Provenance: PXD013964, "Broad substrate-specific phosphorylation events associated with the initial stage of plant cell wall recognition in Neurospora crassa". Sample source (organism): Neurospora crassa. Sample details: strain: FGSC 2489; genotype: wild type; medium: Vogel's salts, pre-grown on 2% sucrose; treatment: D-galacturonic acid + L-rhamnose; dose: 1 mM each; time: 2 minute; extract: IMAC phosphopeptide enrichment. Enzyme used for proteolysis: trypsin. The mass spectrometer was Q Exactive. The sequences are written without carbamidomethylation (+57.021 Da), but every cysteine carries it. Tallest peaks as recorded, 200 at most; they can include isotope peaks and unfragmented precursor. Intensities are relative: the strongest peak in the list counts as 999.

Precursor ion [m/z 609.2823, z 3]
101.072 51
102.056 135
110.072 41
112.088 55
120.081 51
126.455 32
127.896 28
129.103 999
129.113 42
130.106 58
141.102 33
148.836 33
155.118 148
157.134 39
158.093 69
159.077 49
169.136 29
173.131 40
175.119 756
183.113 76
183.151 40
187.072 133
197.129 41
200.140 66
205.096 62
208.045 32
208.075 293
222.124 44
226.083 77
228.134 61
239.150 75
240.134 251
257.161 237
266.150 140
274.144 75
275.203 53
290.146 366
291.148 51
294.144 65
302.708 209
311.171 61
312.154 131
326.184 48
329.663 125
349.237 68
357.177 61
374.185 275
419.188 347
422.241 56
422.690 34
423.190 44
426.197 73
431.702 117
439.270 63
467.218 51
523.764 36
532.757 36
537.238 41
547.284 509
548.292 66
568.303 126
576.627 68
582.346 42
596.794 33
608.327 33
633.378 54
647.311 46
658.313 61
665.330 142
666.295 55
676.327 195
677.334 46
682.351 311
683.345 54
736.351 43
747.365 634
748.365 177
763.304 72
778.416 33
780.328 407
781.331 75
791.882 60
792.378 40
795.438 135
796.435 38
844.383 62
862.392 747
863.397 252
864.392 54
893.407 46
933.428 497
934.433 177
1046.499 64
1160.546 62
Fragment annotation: 101.07 -> imm. Q, 102.06 -> imm. E, 112.09 -> imm. R-NH3, 120.08 -> b2-H2O++, 129.11 -> imm. R, 158.09 -> y1-NH3, 159.08 -> internal-AD-CO, 175.12 -> y1, 187.07 -> internal-AD, 200.14 -> internal-NL-CO, 228.13 -> internal-NL, 239.15 -> b2-H2O, 240.13 -> b2-NH3, 257.16 -> b2, 274.14 -> y4++, 290.15 -> y2, 291.15 -> y2 M+1, 326.18 -> b3-H3PO4, 329.66 -> y5-H2O++, 357.18 -> internal-LEN, 374.19 -> y6++, 419.19 -> y3, 422.69 -> y7-H2O++, 423.19 -> y7-NH3++, 431.70 -> y7++, 439.27 -> b4-H3PO4, 467.22 -> y8++, 523.76 -> y9++, 537.24 -> b4, 547.28 -> y4, 548.29 -> y4 M+1, 568.30 -> b5-H3PO4, 576.63 -> parent-H3PO4+++, 658.31 -> y5-H2O, 676.33 -> y5, 677.33 -> y5 M+1, 682.35 -> b6-H3PO4, 736.35 -> y13-H3PO4++, 747.37 -> y6, 748.37 -> y6 M+1, 763.30 -> b6-NH3, 780.33 -> b6, 781.33 -> b6 M+1, 795.44 -> b7-H3PO4, 796.44 -> b7-H3PO4 M+1, 844.38 -> y7-H2O, 862.39 -> y7, 863.40 -> y7 M+1, 893.41 -> b7, 933.43 -> y8, 934.43 -> y8 M+1, 1160.55 -> y10
First choice: KQS(ph)LENLADAEKEDR - confident, 99%
Mods: phosphorylation on S3; Molecular formula: C71H121N22O32P; Theoretical neutral mass: 1824.8255 Da; Precursor mass error: -0.2 ppm; Intensity explained: 70%; Protein: Phosphoglycerate mutase family domain-containing protein (NCU01845, V5IN65); Protein positions: 549-563; Residues whose order the peaks leave open: K1-Q2, S3-L4